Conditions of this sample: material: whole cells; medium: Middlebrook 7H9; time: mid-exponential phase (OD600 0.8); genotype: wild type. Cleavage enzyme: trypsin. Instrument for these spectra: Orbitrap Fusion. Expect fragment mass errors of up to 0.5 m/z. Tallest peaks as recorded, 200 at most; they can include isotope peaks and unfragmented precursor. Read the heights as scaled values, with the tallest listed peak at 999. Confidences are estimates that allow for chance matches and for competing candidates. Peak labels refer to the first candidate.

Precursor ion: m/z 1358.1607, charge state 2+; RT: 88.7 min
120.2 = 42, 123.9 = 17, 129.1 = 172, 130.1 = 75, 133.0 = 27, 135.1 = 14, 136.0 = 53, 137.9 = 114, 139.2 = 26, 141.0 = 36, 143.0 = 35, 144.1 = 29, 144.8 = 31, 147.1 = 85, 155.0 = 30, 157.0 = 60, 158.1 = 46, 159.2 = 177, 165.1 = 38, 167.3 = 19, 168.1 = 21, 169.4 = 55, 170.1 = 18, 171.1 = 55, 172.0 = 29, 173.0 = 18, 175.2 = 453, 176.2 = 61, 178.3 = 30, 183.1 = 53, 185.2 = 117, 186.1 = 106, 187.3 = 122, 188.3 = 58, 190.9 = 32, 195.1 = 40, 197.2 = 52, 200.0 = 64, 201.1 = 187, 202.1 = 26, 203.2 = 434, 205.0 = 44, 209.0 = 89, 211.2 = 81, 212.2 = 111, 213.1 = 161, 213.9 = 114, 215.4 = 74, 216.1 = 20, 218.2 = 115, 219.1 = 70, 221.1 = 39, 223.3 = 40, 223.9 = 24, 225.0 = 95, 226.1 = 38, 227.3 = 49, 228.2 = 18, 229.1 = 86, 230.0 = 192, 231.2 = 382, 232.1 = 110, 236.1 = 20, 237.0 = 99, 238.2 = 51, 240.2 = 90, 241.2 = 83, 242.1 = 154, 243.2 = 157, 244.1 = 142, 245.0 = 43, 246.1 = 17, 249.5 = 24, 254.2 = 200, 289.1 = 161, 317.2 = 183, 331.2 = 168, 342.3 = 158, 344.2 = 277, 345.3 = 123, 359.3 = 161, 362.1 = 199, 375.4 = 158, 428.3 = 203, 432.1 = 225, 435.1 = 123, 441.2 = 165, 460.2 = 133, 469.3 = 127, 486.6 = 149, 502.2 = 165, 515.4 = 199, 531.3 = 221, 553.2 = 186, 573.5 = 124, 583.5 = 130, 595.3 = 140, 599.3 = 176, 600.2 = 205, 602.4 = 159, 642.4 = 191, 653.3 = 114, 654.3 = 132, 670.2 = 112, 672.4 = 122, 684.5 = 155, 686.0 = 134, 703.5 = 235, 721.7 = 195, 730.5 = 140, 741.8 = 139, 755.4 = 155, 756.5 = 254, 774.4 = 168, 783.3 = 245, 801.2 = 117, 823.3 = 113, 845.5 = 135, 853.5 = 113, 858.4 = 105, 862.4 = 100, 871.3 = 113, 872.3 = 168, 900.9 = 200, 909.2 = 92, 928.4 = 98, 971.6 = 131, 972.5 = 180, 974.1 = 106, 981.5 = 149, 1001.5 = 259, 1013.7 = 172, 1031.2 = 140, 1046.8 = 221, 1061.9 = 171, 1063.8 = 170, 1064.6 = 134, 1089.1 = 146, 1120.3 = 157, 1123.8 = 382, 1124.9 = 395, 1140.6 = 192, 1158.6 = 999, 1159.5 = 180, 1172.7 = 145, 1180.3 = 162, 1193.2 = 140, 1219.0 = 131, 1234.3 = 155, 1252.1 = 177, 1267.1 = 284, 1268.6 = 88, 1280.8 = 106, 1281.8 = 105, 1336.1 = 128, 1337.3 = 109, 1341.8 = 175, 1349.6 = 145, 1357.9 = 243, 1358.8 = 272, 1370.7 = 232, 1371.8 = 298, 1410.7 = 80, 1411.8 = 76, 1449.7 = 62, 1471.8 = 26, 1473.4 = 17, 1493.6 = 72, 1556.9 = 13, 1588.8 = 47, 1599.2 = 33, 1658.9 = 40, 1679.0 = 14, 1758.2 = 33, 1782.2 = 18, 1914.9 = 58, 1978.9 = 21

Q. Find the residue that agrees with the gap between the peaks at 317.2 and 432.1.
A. The two peaks differ by 114.9; this matches aspartate (D), residue mass 115.0.

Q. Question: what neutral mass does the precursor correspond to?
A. 2714.307 Da [(m/z − 1.00728) × 2].

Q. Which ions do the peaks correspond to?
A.
  175.2 y1 +R
  317.2 y3 +AA
  432.1 y4 +D
  531.3 y5 +V
  602.4 y6 +A
  703.5 y7 +T
  774.4 y8 +A
  845.5 y9 +A
  1158.6 y12 +PSE
  1370.7 y14 +PD
  686.0 y14^2+
  1914.9 y20
  231.2 b2 +MV
  344.2 b3 +L
  730.5 b7
  858.4 b9 +AG
  1140.6 y12-H2O
  213.1 b2-H2O
  203.2 a2

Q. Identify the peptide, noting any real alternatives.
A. MVLLDGTAGTVTADPDPSEAATAVDAAR
ID confidence: 0.99